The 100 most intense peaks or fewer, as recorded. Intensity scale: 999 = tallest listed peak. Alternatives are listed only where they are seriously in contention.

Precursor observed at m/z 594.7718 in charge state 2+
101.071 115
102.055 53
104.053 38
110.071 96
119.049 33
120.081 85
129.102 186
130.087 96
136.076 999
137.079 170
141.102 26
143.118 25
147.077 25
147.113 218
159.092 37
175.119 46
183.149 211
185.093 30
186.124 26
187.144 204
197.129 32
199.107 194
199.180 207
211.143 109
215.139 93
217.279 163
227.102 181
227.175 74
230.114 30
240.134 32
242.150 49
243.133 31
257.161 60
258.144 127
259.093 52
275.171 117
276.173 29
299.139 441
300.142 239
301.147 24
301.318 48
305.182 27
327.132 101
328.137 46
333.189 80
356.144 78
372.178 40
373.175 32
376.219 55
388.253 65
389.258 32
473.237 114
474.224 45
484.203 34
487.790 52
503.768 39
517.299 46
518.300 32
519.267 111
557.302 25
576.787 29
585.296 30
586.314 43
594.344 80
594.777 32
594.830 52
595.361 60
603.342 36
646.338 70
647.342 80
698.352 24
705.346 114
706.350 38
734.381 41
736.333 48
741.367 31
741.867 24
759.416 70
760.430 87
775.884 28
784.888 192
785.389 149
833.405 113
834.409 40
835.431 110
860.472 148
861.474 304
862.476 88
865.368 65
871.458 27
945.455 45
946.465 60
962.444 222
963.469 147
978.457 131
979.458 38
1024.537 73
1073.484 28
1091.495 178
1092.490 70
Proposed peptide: PEEQWWSAR, strong, 90%
Modified residues: none; Formula: C54H73N15O16; Calculated monoisotopic mass: 1187.5360 Da; Precursor error: -5.8 ppm; Share of listed intensity explained: 19%; Bond coverage: 7 of 8; Protein: Crk-like protein (Crkl, P47941); Location: 156-164; Observed mass: 1187.529 Da; Residues the ladder does not order: S7-A8
Fragment annotation: 175.12 y1, 333.19 y3, 519.27 y4, 705.35 y5, 833.41 y6, 962.44 y7, 1091.50 y8, 227.10 b2, 356.14 b3, 484.20 b4, 1073.48 y8-H2O, 199.11 a2, 594.78 precursor++, 101.07 imm(Q), 102.06 imm(E), 159.09 imm(W), 706.35 y5 isotope, 834.41 y6 isotope, 1092.49 y8 isotope

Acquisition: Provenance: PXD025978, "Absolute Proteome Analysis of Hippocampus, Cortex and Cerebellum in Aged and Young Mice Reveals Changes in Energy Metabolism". The analysed material came from Mus musculus. Sample details: strain: C57BL/10J; extract: SDS lysate, MED FASP LysC and trypsin digest. Digestion enzyme: trypsin. Acquisition: HCD on Q Exactive HF.